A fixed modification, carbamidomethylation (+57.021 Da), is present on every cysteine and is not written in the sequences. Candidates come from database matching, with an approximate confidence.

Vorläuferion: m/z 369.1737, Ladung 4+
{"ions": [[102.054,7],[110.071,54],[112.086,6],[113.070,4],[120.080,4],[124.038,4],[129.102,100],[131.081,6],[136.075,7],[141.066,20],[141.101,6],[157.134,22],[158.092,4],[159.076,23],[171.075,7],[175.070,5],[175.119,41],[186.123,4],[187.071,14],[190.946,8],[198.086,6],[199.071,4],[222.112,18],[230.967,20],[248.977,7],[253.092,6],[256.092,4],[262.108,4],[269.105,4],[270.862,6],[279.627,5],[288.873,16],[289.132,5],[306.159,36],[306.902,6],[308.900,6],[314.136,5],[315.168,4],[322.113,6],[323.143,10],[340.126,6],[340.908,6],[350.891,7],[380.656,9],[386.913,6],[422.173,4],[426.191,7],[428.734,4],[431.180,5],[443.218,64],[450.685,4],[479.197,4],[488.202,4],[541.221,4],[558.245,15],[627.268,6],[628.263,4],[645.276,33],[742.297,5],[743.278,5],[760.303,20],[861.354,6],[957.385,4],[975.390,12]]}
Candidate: ALKGEGGTDSDHMR (99%)
Modifications: none
Calculated mass: 1472.6678 Da
Error: -1.4 ppm
Explained intensity: 67%
Bond coverage: 8 of 13
Neutral mass: 1472.666 Da
Order not fixed by the main ion series: A1-E5
Peak assignments: 443.218 is y3; 110.071 is imm. H; 175.119 is y1; 306.159 is y2; 645.276 is y5; 159.076 is internal GT; 157.134 is a2; 141.066 is internal GT-H2O; 760.303 is y6; 222.112 is y3(2+); 558.245 is y4; 187.071 is internal GE; 975.390 is y9; 323.143 is y5(2+); 380.656 is y6(2+); 102.054 is imm. E; 426.191 is y3-NH3; 340.126 is internal SDH; 322.113 is internal SDH-H2O; 627.268 is y5-H2O; 112.086 is imm. R-NH3; 861.354 is y7; 253.092 is internal DH; 131.081 is internal GT-CO; 743.278 is y6-NH3; 431.180 is y7(2+); 742.297 is y6-H2O; 279.627 is y4(2+); 289.132 is y2-NH3; 314.136 is y5-H2O(2+); 541.221 is y4-NH3; 450.685 is y8-H2O(2+); 315.168 is internal KGE; 186.123 is internal KG; 479.197 is y9-H2O(2+); 158.092 is y1-NH3; 269.105 is internal HM; 422.173 is y7-H2O(2+); 488.202 is y9(2+); 957.385 is y9-H2O

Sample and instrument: Conditions of this sample: run type: standard. Fragmentation = HCD. No biological sample was used; the peptides were synthesised.